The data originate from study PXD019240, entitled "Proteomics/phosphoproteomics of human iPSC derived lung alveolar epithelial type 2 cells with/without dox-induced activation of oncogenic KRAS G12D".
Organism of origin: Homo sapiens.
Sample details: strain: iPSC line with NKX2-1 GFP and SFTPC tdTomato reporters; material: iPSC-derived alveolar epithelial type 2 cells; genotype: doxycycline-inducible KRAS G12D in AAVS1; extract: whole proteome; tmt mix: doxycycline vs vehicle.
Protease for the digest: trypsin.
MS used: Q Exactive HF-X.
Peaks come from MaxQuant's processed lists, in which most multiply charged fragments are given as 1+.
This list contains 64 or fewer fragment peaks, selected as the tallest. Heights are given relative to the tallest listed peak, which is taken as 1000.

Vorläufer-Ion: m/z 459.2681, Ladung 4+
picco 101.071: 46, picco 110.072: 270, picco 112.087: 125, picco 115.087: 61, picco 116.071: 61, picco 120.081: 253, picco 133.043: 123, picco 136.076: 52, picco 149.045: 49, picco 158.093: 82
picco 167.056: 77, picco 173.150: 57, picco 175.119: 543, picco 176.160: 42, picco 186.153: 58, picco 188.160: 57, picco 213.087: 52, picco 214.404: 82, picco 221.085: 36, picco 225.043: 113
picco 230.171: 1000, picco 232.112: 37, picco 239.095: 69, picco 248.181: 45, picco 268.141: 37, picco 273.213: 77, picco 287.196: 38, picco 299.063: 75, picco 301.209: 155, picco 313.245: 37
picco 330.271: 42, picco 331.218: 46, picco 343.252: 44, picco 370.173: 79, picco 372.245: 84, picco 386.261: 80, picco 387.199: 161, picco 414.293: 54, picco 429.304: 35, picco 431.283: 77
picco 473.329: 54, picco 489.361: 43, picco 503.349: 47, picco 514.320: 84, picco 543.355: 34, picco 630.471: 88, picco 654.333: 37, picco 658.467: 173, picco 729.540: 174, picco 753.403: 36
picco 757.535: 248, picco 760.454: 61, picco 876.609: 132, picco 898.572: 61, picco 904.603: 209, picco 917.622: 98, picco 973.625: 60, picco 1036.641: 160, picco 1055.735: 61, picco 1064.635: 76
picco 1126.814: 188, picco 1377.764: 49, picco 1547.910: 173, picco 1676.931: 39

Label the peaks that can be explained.
- 175.119: y1 +R
- 387.199: y3 +PD
- 301.209: b1 +[TMT6plex]-A
- 658.467: b2 +K[TMT6plex]
- 757.535: b3 +V
- 904.603: b4 +F
- 1064.635: b5 +C[Carbamidomethyl]
- 158.093: y1-17
- 370.173: y3-17
- 654.333: y5-17
- 753.403: y6-17
- 273.213: a1
- 630.471: a2
- 729.540: a3
- 876.609: a4
- 1036.641: a5
- 101.071: imm(Q)
- 112.087: imm(R-17)
- 120.081: imm(F)
- 133.043: imm(C(cam))
- 230.171: whole tag

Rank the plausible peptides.
#1 [TMT6plex]-AK[TMT6plex]VFC[Carbamidomethyl]VQRPDR: 0.99

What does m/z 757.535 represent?
What appears at m/z 757.535 is b3, namely the first 3 residues (AKV), charge 1+.

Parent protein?
Angio-associated migratory cell protein (AAMP, Q13685), residues 424 to 434.

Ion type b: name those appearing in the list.
b1, b2, b3, b4 and b5.